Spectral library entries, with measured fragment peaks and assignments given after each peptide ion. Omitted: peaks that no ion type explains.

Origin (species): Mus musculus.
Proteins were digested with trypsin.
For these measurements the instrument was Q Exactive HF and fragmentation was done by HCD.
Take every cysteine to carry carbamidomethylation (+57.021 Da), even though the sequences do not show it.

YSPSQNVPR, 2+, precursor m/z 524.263
136.075;100 Imm-Y,
700.370;89 y6,
797.422;83 y7,
223.107;53 a2,
399.215;51 y7(2+),
272.171;37 y2,
175.119;35 y1,
613.338;35 y5,
157.096;25 internal SP-28,
185.091;25 internal SP,
485.280;23 y4,
255.144;13 y2-17,
251.102;12 b2,
158.092;10 y1-17,
884.448;10 y8,
526.260;9 internal PSQNV,
216.096;9 internal SQ,
167.081;6 internal SP-18,
371.238;5 y3,
427.193;5 internal PSQN,
683.349;5 y6-17,
390.702;4 y7-17(2+)
P(correct): 99%

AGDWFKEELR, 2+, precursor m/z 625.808
159.091;100 Imm-W,
821.447;72 y6,
674.380;71 y5,
288.202;46 y2,
546.286;33 y4,
175.118;28 y1,
244.091;21 b3,
402.175;21 a4,
120.080;17 Imm-F,
274.117;14 internal DW-28,
417.244;13 y3,
129.066;12 b2,
1007.523;11 y7,
430.166;9 b4,
302.113;9 internal DW,
590.293;8 y9(2+),
276.169;6 internal FK,
1122.554;5 y8,
359.133;5 internal GDW,
804.424;5 y6-17,
549.245;4 a5,
577.234;4 b5,
158.092;4 y1-17,
411.225;4 y6(2+),
963.417;4 b8,
657.354;2 y5-17,
271.174;2 y2-17,
495.754;2 y7-17(2+),
561.777;2 y8(2+),
1179.578;2 y9,
528.274;2 y4-18,
412.157;2 b4-18,
337.693;2 y5(2+),
259.091;2 internal EE,
399.232;1 y3-18
P(correct): 99%

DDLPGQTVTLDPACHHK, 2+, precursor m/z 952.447
749.346;100 y6,
283.139;50 internal PGQ,
129.102;41 y1-18,
1078.506;39 y9,
147.112;33 y1,
780.876;26 y14(2+),
1278.618;25 y11,
1177.578;20 y10,
384.186;18 internal PGQT,
864.383;17 y7,
383.191;14 internal DLPG,
231.060;12 b2,
284.170;12 y2,
130.086;7 y1-17,
977.452;7 y8,
1463.692;7 y13,
483.255;7 internal PGQTV
P(correct): 99%

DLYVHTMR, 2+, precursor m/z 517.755
136.075;100 Imm-Y,
201.122;76 a2,
544.263;52 y4,
175.118;37 y1,
643.332;33 y5,
806.395;30 y6,
229.118;27 b2,
272.635;18 y4(2+),
407.207;14 y3,
158.092;10 y1-17,
389.199;7 y3-18,
392.178;7 b3,
527.240;4 y4-17,
263.630;4 y4-18(2+),
322.170;4 y5(2+)
P(correct): 99%

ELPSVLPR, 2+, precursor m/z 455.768
571.353;100 y5,
668.406;82 y6,
215.138;81 a2,
334.707;43 y6(2+),
175.118;43 y1,
484.323;41 y4,
272.171;34 y2,
385.254;28 y3,
157.096;23 internal PS-28,
185.091;23 internal PS,
255.144;22 y2-17,
183.148;17 internal LP-28,
284.159;14 internal PSV,
243.132;12 b2,
167.081;12 internal PS-18,
211.142;11 internal LP,
225.122;8 b2-18,
266.149;7 internal PSV-18,
213.159;7 internal VL,
158.092;7 y1-17,
185.164;6 internal VL-28,
397.243;3 internal LPSV
P(correct): 99%